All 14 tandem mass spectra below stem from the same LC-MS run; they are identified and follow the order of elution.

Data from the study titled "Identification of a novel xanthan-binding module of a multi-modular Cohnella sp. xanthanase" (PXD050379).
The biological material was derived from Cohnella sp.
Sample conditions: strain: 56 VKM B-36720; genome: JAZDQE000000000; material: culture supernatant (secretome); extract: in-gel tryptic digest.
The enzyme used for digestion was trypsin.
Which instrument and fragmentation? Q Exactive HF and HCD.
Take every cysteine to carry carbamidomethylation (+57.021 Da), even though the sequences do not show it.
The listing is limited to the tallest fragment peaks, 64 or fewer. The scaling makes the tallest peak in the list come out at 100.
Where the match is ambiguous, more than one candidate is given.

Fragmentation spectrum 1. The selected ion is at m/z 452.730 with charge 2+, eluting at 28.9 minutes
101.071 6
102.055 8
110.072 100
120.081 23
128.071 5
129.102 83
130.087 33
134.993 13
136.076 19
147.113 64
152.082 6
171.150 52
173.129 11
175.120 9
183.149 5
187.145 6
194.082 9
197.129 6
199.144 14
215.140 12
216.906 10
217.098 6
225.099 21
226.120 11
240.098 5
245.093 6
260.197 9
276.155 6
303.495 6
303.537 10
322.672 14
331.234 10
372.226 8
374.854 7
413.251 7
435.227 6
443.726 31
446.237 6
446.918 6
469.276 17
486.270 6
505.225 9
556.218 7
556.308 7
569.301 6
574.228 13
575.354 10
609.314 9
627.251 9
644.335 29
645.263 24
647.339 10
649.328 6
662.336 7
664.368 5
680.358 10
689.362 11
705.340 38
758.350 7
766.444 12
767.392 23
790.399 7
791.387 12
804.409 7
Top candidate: HSAYDALK (confidence 99%)
Modified residues: none; Formula: C40H61N11O13; Intensity explained: 49%; Protein: Transglutaminase domain-containing protein (KB449_03985, A0ABT6TB90); Residues: 165-172; Order taken from the database: Y4-D5
Peak annotations: 110.072 -> imm H; 129.102 -> y1-18; 130.087 -> y1-17; 136.076 -> imm Y; 147.113 -> y1; 225.099 -> b2; 260.197 -> y2; 331.234 -> y3; 443.726 -> p-18^2; 556.218 -> b5-18; 574.228 -> b5; 609.314 -> y5; 627.251 -> b6-18; 645.263 -> b6; 680.358 -> y6; 758.350 -> b7; 767.392 -> y7

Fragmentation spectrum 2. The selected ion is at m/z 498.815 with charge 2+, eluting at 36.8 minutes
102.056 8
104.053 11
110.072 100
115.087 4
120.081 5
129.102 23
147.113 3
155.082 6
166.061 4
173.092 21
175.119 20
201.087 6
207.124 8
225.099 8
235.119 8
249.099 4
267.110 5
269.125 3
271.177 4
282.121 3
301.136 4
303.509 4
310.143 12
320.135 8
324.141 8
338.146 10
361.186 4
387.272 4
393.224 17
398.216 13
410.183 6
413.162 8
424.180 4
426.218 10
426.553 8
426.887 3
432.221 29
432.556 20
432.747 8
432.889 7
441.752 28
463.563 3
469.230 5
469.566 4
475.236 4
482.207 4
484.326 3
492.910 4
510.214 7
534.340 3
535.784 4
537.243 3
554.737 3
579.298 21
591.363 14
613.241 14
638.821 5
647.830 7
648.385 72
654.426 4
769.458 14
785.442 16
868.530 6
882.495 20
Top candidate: KVDAVVIPR (confidence 90%)
Modified residues: none; Formula: C45H81N13O12; Intensity explained: 7%; Protein: Efflux RND transporter periplasmic adaptor subunit (KB449_16190, A0ABT6TI65); Residues: 308-316; Order taken from the database: A4-V5, V6-P8
Peak annotations: 175.119 -> y1; 484.326 -> y4; 654.426 -> y6; 769.458 -> y7; 868.530 -> y8

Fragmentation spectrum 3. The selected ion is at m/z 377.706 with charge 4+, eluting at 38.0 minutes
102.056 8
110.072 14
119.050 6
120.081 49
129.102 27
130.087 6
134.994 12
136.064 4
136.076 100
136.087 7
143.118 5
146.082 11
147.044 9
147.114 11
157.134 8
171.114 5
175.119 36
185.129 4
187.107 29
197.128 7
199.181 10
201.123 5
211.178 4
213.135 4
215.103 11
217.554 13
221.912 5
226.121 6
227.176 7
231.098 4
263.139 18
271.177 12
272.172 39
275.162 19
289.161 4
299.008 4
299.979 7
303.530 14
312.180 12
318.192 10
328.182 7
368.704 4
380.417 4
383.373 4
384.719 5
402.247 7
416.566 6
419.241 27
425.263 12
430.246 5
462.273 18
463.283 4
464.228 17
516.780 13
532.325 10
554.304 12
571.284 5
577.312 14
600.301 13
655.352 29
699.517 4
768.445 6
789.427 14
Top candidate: YPTHQIITELHR (confidence 99%)
Modified residues: none; Formula: C68H106N20O19; Intensity explained: 35%; Protein: NAD(P)/FAD-dependent oxidoreductase (KB449_34315, A0ABT6TT95); Residues: 38-49; Order taken from the database: Y1-P2, T3-I6
Peak annotations: 102.056 -> imm E; 110.072 -> imm H; 136.076 -> imm Y; 175.119 -> y1; 213.135 -> y3^2; 312.180 -> y2; 328.182 -> y5^2; 384.719 -> y6^2; 416.566 -> y10^3; 425.263 -> y3; 464.228 -> internal PTHQ; 554.304 -> y4; 577.312 -> internal PTHQI; 655.352 -> y5; 768.445 -> y6

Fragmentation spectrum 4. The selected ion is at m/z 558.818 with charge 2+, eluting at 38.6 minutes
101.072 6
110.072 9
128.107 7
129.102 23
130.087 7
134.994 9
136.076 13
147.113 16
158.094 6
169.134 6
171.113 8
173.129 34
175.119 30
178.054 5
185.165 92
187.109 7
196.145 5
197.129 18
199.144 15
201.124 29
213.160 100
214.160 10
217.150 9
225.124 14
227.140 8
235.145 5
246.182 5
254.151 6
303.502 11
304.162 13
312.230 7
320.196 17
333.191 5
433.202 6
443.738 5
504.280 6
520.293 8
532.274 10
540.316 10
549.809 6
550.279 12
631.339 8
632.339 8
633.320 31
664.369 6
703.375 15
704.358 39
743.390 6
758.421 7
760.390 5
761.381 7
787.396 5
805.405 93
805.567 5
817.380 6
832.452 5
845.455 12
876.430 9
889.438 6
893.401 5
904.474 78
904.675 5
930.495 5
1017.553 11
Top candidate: VLVTATVEER (confidence 99%)
Modified residues: none; Formula: C48H85N13O17; Intensity explained: 60%; Protein: Ribonuclease PH (rph, A0ABT6TDC4); Residues: 37-46; Order taken from the database: none
Peak annotations: 158.094 -> y1-17; 173.129 -> internal VT-28; 175.119 -> y1; 185.165 -> a2; 201.124 -> internal VT; 213.160 -> b2; 304.162 -> y2; 312.230 -> b3; 433.202 -> y3; 443.738 -> y8-18^2; 532.274 -> y4; 549.809 -> p-18^2; 633.320 -> y5; 704.358 -> y6; 787.396 -> y7-18; 805.405 -> y7; 904.474 -> y8; 1017.553 -> y9

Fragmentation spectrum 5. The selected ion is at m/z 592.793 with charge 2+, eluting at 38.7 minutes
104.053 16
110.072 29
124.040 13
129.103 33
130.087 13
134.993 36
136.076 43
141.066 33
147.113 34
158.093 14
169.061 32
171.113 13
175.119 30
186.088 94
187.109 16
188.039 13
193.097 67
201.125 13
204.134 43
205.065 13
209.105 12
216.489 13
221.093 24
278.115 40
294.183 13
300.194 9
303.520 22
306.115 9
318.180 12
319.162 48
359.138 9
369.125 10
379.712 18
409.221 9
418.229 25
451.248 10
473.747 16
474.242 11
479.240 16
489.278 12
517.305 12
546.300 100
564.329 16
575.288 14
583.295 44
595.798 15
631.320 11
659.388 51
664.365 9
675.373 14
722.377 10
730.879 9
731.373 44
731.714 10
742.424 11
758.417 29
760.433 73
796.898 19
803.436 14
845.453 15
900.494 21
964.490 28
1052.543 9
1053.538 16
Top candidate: GYGM(+15.99)TLGNSLR (confidence 99%)
Modified residues: oxidation on M4; Formula: C49H81N15O17S; Intensity explained: 37%; Order taken from the database: G1-Y2, N8-L10
Peak annotations: 104.053 -> imm M; 136.076 -> imm Y; 158.093 -> y1-17; 175.119 -> y1; 193.097 -> a2; 221.093 -> b2; 278.115 -> b3; 306.115 -> internal GM(+15.99)T; 473.747 -> y9-18^2; 489.278 -> y4; 546.300 -> y5; 575.288 -> b6-64; 659.388 -> y6; 742.424 -> y7-18; 760.433 -> y7; 900.494 -> y9-64; 964.490 -> y9

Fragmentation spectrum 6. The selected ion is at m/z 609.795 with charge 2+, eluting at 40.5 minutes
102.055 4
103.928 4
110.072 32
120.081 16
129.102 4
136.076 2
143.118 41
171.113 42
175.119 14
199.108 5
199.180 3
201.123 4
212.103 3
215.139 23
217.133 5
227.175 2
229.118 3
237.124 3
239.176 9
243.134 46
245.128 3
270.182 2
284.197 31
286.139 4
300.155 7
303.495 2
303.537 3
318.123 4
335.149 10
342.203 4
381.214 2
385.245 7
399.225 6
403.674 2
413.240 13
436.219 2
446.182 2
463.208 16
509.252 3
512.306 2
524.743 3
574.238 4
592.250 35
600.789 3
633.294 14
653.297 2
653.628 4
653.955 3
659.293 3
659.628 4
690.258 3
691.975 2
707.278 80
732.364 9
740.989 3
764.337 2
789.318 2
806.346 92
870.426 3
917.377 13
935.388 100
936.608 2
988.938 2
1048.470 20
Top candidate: GLIEVDEQCR (confidence 99%)
Modified residues: only the fixed ones; Formula: C49H83N15O19S; Intensity explained: 78%; Protein: Dihydrolipoyl dehydrogenase (DFP98_109115, A0A3D9JTV7); Residues: 295-304; Order taken from the database: G1-L2
Peak annotations: 102.055 -> imm E; 143.118 -> a2; 171.113 -> b2; 175.119 -> y1; 199.180 -> internal LI-28; 201.123 -> internal EV-28; 215.139 -> internal IE-28; 227.175 -> internal LI; 229.118 -> internal EV; 243.134 -> internal IE; 284.197 -> b3; 318.123 -> y2-17; 335.149 -> y2; 342.203 -> internal IEV; 385.245 -> a4; 403.674 -> y6^2; 413.240 -> b4; 446.182 -> y3-17; 463.208 -> y3; 512.306 -> b5; 524.743 -> y8^2; 574.238 -> y4-18; 592.250 -> y4; 600.789 -> p-18^2; 690.258 -> y5-17; 707.278 -> y5; 789.318 -> y6-17; 806.346 -> y6; 917.377 -> y7-18; 935.388 -> y7; 1048.470 -> y8

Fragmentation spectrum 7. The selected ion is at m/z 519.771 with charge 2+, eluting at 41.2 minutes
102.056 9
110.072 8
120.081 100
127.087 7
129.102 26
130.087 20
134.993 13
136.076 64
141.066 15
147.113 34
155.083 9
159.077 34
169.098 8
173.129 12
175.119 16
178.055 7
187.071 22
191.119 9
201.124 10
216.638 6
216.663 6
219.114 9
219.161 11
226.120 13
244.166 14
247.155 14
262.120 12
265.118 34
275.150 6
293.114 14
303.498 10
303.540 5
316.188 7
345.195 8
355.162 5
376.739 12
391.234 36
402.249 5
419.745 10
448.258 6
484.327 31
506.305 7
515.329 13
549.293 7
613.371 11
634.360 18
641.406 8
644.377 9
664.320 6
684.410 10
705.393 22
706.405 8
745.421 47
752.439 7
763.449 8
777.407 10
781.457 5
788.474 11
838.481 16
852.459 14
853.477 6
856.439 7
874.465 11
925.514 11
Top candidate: GEFAQM(+15.99)LVK (confidence 99%)
Modified residues: oxidation on M6; Formula: C46H75N11O14S; Intensity explained: 32%; Protein: S-layer homology domain-containing protein (KB449_35480, A0ABT6TTT8); Residues: 1096-1104; Order taken from the database: G1-E2, M6-V8
Peak annotations: 102.056 -> imm E; 120.081 -> imm F; 129.102 -> y1-18; 130.087 -> y1-17; 147.113 -> y1; 159.077 -> a2; 187.071 -> b2; 506.305 -> y4; 634.360 -> y5; 705.393 -> y6; 852.459 -> y7

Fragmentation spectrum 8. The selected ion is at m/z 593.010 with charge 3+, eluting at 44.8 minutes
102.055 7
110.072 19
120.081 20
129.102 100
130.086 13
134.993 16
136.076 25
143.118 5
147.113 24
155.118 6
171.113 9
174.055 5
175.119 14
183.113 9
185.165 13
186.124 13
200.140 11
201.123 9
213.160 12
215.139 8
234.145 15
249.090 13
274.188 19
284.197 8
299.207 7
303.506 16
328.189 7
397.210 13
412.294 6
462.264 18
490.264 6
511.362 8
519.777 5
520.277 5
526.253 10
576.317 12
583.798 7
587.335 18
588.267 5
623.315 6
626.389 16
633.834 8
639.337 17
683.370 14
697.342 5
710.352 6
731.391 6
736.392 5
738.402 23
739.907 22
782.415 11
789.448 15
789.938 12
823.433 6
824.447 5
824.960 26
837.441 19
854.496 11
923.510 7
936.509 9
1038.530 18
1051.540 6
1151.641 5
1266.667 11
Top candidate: KAVLVDIDGKVIEYSK (confidence 99%)
Modified residues: none; Formula: C81H137N19O25; Intensity explained: 69%; Order taken from the database: G9-K10
Peak annotations: 102.055 -> imm E; 129.102 -> y1-18; 130.086 -> y1-17; 136.076 -> imm Y; 143.118 -> internal AV-28; 147.113 -> y1; 171.113 -> internal AV; 183.113 -> b2-17; 185.165 -> internal VL-28; 186.124 -> internal GK; 200.140 -> b2; 213.160 -> internal VL; 234.145 -> y2; 284.197 -> internal AVL; 299.207 -> b3; 328.189 -> internal LVD; 397.210 -> y3; 412.294 -> b4; 462.264 -> y8^2; 511.362 -> b5; 519.777 -> y9^2; 520.277 -> y9^2 isotope; 526.253 -> y4; 576.317 -> y10^2; 587.335 -> p-17^3; 626.389 -> b6; 633.834 -> y11^2; 639.337 -> y5; 683.370 -> y12^2; 731.391 -> y13-17^2; 738.402 -> y6; 739.907 -> y13^2; 789.448 -> y14^2; 824.960 -> y15^2; 854.496 -> b8; 923.510 -> y8; 1038.530 -> y9; 1151.641 -> y10; 1266.667 -> y11

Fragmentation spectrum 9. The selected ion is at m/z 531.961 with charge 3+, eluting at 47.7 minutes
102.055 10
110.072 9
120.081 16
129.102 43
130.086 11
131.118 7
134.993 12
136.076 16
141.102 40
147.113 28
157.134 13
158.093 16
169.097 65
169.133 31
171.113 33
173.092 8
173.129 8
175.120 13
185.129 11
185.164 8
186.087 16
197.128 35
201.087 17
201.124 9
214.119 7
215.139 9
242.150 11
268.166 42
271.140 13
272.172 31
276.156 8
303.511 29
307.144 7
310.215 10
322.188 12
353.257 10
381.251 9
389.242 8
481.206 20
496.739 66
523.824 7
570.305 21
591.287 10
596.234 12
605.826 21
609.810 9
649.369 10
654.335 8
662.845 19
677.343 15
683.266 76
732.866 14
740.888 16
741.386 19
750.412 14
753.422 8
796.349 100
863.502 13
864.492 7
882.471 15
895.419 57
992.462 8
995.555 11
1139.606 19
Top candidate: IGVNAGSLENHLLEK (confidence 99%)
Modified residues: none; Formula: C69H116N20O23; Intensity explained: 24%; Order taken from the database: G6-S7, N10-L12
Peak annotations: 102.055 -> imm E; 110.072 -> imm H; 129.102 -> y1-18; 130.086 -> y1-17; 147.113 -> y1; 171.113 -> b2; 276.156 -> y2; 389.242 -> y3; 570.305 -> y10^2; 605.826 -> y11^2; 654.335 -> y12-17^2; 662.845 -> y12^2; 740.888 -> y14^2; 741.386 -> y14^2 isotope; 753.422 -> y6; 882.471 -> y7; 995.555 -> y8; 1139.606 -> y10

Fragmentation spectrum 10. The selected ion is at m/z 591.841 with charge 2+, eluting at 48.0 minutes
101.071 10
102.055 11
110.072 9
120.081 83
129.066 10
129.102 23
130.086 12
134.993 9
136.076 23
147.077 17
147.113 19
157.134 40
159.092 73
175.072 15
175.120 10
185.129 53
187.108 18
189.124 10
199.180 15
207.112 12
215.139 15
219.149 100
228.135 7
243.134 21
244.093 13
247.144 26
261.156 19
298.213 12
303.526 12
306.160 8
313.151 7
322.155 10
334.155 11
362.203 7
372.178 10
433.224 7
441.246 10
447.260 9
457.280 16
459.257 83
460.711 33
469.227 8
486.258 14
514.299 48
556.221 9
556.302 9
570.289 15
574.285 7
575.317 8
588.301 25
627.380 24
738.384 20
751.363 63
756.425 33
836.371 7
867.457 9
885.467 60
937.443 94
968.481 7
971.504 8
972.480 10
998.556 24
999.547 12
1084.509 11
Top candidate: ALIEEIGPVGGK (confidence 99%)
Modified residues: none; Formula: C53H91N13O17; Intensity explained: 31%; Order taken from the database: A1-L2, P8-V9
Peak annotations: 102.055 -> imm E; 129.102 -> y1-18; 130.086 -> y1-17; 147.113 -> y1; 157.134 -> a2; 185.129 -> b2; 187.108 -> y2-17; 261.156 -> y3; 298.213 -> b3; 372.178 -> internal IEE; 457.280 -> y5; 514.299 -> y6; 556.302 -> b5; 627.380 -> y7; 756.425 -> y8; 867.457 -> y9-18; 885.467 -> y9; 998.556 -> y10

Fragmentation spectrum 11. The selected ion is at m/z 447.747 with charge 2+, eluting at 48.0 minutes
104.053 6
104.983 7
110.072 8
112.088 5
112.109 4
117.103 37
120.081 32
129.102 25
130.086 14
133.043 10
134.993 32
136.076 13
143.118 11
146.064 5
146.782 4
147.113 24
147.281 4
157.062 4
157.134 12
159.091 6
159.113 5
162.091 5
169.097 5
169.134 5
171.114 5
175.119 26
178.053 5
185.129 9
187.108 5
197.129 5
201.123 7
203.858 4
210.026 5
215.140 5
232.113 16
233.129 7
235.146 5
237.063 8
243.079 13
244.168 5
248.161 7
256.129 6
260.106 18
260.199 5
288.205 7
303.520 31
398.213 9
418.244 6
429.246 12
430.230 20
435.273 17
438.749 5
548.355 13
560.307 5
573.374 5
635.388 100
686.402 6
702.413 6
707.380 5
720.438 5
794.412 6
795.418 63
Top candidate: VCSLFLR (confidence 99%)
Modified residues: only the fixed ones; Formula: C40H67N11O10S; Intensity explained: 43%; Order taken from the database: none
Peak annotations: 112.088 -> imm R-17; 120.081 -> imm F; 133.043 -> imm C(cam); 175.119 -> y1; 201.123 -> internal SL; 232.113 -> a2; 260.106 -> b2; 288.205 -> y2; 398.213 -> y6^2; 418.244 -> y3-17; 435.273 -> y3; 548.355 -> y4; 635.388 -> y5; 795.418 -> y6

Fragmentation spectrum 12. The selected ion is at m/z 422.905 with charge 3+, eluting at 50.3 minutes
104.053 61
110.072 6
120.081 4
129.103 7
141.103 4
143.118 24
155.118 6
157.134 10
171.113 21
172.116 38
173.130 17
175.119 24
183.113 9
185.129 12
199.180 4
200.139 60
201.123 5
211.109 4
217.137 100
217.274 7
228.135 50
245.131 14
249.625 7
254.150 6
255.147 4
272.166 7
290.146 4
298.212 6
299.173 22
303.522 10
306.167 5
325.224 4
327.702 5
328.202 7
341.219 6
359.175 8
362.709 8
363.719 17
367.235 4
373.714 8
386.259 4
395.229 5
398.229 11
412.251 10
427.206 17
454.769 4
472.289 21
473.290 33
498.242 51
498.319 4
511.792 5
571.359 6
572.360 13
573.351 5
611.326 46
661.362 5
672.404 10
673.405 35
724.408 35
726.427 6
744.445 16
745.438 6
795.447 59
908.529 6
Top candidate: MLNIALIAHDR (confidence 99%)
Modified residues: none; Formula: C55H95N17O15S; Intensity explained: 62%; Protein: Methylglyoxal synthase (mgsA, A0ABT6THU2); Residues: 1-11; Order taken from the database: M1-L2
Peak annotations: 104.053 -> imm M; 110.072 -> imm H; 157.134 -> internal IA-28; 175.119 -> y1; 185.129 -> internal IA; 200.139 -> internal LN-28; 217.137 -> a2; 228.135 -> internal LN; 245.131 -> b2; 249.625 -> y4^2; 290.146 -> y2; 298.212 -> internal IAL; 299.173 -> internal NIA; 306.167 -> y5^2; 341.219 -> internal LNI; 359.175 -> b3; 362.709 -> y6^2; 398.229 -> y7^2; 427.206 -> y3; 454.769 -> y8^2; 498.242 -> y4; 511.792 -> y9^2; 611.326 -> y5; 724.408 -> y6; 795.447 -> y7; 908.529 -> y8

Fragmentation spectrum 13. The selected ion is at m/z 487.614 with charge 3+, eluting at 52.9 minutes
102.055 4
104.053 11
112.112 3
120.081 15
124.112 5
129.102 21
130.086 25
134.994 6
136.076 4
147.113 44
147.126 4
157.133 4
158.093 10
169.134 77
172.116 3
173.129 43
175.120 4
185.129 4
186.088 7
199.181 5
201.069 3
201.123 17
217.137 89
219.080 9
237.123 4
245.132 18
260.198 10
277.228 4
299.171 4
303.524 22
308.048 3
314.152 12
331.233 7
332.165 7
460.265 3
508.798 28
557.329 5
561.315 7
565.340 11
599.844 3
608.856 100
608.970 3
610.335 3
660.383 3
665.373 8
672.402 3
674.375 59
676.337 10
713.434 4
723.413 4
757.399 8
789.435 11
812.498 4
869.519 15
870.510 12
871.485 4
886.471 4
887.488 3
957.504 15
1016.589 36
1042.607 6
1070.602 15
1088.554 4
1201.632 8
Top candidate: IMSIFGVRPEAIK (confidence 99%)
Modified residues: none; Formula: C67H113N17O17S; Intensity explained: 69%; Protein: UDP-N-acetylglucosamine 2-epimerase (non-hydrolyzing) (wecB, A0ABT6TTT3); Residues: 6-18; Order taken from the database: P9-E10
Peak annotations: 102.055 -> imm E; 104.053 -> imm M; 120.081 -> imm F; 129.102 -> y1-18; 130.086 -> y1-17; 147.113 -> y1; 157.133 -> internal AI-28; 173.129 -> internal SI-28; 185.129 -> internal AI; 201.069 -> internal MS-18; 201.123 -> internal SI; 217.137 -> a2; 219.080 -> internal MS; 245.132 -> b2; 260.198 -> y2; 314.152 -> b3-18; 331.233 -> y3; 332.165 -> b3; 460.265 -> internal FGVR; 508.798 -> y9^2; 557.329 -> y5; 565.340 -> y10^2; 599.844 -> y11-18^2; 608.856 -> y11^2; 665.373 -> y12-18^2; 674.375 -> y12^2; 713.434 -> y6; 812.498 -> y7; 869.519 -> y8; 887.488 -> b8-17; 1016.589 -> y9; 1201.632 -> b11

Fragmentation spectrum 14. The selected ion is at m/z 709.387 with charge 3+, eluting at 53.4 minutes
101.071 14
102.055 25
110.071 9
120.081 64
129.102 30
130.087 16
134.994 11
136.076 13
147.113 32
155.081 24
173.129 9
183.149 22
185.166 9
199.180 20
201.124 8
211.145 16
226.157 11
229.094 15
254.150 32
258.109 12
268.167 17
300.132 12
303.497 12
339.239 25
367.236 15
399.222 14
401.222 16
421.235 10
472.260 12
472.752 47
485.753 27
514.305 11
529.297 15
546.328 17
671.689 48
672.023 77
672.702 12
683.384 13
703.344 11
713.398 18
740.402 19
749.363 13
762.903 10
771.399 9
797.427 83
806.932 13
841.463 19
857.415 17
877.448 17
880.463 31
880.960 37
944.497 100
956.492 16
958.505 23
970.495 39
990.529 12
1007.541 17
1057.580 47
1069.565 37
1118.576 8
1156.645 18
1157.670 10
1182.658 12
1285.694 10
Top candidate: LPGVFAQQEVIFGGHGQTLK (confidence 90%); alternatively PLGVFAQQEVIFGGHGQTLK (confidence 10%)
Modified residues: none; Formula: C98H152N26O27; Intensity explained: 81%; Protein: 4-hydroxy-tetrahydrodipicolinate reductase (dapB, A0ABT6TGT4); Residues: 211-230; Order taken from the database: G16-L19
Peak annotations, taking the likeliest candidate: 101.071 -> imm Q; 102.055 -> imm E; 110.071 -> imm H; 120.081 -> imm F; 129.102 -> y1-18; 130.087 -> y1-17; 147.113 -> y1; 155.081 -> internal PG; 183.149 -> a2; 211.145 -> b2; 254.150 -> internal PGV; 258.109 -> internal QE; 268.167 -> b3; 339.239 -> a4; 367.236 -> b4; 399.222 -> y8^2; 401.222 -> internal PGVF; 472.260 -> internal PGVFA; 472.752 -> y9^2; 514.305 -> b5; 529.297 -> y10^2; 546.328 -> y5; 671.689 -> y19^3; 672.023 -> y19^3 isotope; 683.384 -> y6; 713.398 -> b7; 740.402 -> y7; 762.903 -> y14-17^2; 771.399 -> y14^2; 797.427 -> y8; 806.932 -> y15^2; 841.463 -> b8; 880.463 -> y16^2; 880.960 -> y16^2 isotope; 944.497 -> y9; 958.505 -> y18^2; 970.495 -> b9; 990.529 -> b19^2; 1057.580 -> y10; 1069.565 -> b10; 1156.645 -> y11; 1182.658 -> b11; 1285.694 -> y12